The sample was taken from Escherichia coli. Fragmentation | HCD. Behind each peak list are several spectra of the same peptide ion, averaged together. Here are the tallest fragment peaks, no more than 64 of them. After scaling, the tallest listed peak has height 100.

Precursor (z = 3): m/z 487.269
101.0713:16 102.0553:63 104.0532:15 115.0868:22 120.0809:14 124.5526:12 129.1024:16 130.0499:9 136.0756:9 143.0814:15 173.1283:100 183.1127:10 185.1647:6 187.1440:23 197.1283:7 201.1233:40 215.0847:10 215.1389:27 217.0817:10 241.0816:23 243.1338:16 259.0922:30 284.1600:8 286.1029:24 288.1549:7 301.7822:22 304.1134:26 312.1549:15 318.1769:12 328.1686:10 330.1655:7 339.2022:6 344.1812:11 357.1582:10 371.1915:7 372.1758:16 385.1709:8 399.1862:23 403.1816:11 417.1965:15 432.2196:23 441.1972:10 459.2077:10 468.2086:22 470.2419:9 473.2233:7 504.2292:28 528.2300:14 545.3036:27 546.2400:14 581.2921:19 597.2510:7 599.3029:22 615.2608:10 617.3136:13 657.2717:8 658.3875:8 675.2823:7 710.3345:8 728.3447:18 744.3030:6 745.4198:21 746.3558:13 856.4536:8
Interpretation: AAMTLVQSLLNGNK
Estimated confidence: 90%
Chemical formula: C62H110N18O20S
Monoisotopic mass: 1458.7864 Da
Cleavages seen: 6 of 13
From protein: DnaA initiator-associating protein DiaA (diaA, P66817)
Location: 30-43
Fragment ions:
m/z 318.1769: y3 +GNK
m/z 432.2196: y4 +N
m/z 545.3036: y5 +L
m/z 658.3875: y6 +L
m/z 745.4198: y7 +S
m/z 143.0814: b2 +AA
m/z 129.1024: y1-H2O
m/z 856.4536: y8-NH3
m/z 357.1582: b4-H2O
m/z 470.2419: b5-H2O
m/z 115.0868: a2
m/z 101.0713: Q immonium
m/z 104.0532: M immonium